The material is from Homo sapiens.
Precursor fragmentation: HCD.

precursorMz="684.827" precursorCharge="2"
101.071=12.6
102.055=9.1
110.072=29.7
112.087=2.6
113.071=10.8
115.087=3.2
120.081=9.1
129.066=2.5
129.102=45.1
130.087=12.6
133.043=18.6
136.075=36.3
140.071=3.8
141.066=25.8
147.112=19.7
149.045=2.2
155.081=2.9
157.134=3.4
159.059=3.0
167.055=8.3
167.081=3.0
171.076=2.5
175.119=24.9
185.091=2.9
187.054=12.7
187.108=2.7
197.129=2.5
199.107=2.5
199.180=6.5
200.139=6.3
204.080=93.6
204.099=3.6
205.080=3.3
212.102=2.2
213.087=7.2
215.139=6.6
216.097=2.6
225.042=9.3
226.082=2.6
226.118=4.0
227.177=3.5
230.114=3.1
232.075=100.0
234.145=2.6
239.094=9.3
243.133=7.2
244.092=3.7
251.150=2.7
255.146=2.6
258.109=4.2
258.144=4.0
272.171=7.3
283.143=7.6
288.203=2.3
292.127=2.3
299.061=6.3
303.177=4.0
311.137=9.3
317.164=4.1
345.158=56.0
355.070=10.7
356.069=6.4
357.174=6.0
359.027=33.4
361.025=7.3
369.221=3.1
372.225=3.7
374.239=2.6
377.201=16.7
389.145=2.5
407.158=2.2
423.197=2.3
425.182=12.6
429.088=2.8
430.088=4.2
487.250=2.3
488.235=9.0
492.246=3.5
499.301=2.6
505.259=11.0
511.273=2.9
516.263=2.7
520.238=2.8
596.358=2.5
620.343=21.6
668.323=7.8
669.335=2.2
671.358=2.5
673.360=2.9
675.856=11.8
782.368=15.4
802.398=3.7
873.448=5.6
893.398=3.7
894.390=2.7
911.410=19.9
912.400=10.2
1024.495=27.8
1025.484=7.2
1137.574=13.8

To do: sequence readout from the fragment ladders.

Precursor at m/z 684.827 and 2+, hence neutral mass 1367.639 Da.

Beginning at water plus a proton (19.018), read the y ions from the C-terminus:
y1 147.112: +128.094 = K
y3 377.201: +230.089 = a gap that could be E + T, or M + V
y4 505.259: +128.058 = Q
y5 668.323: +163.064 = Y
y6 782.368: +114.045 = N
y7 911.410: +129.042 = E
y8 1024.495: +113.085 = L/I
y9 1137.574: +113.079 = L/I
From the final y ion to the full peptide (MH+): 231.07 = a gap that could be A + C(+57.02)

For the b series, read from the N-terminus and start from a proton (1.007):
b2 232.075: +231.068 = a gap that could be A + C(+57.02)
b3 345.158: +113.083 = L/I

Result: <gap 231.068>LLENYQ<gap 230.089>K, incomplete where a mass is shown. Any L could be I.

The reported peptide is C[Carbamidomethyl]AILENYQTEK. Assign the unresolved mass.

231.068 Da is C[Carbamidomethyl]A, whose residues add up to 231.068.
230.089 Da is TE, whose residues add up to 230.090.
The whole peptide comes to 1367.639 Da, against 1367.639 measured.

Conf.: 99%
Marked peaks:
232.075: b2
204.080: a2
345.158: b3
129.102: y1-H2O
136.075: imm Y
1024.495: y8
911.410: y7
147.112: y1
133.043: a1
377.201: y3
782.368: y6
1137.574: y9
101.071: imm Q
130.087: y1-NH3
505.259: y4
102.055: imm E
488.235: y4-NH3
668.323: y5
243.133: internal-LE
215.139: internal-LE-CO
199.180: internal-IL-CO
357.174: internal-LEN
317.164: a3
258.144: y2-H2O
893.398: y7-H2O
244.092: internal-EN
227.177: internal-IL
230.114: internal-QT
520.238: internal-LENY
894.390: y7-NH3
226.082: internal-EN-H2O
216.097: internal-EN-CO
389.145: internal-ENY-H2O
292.127: internal-YQ
487.250: y4-H2O
407.158: internal-ENY
212.102: internal-QT-H2O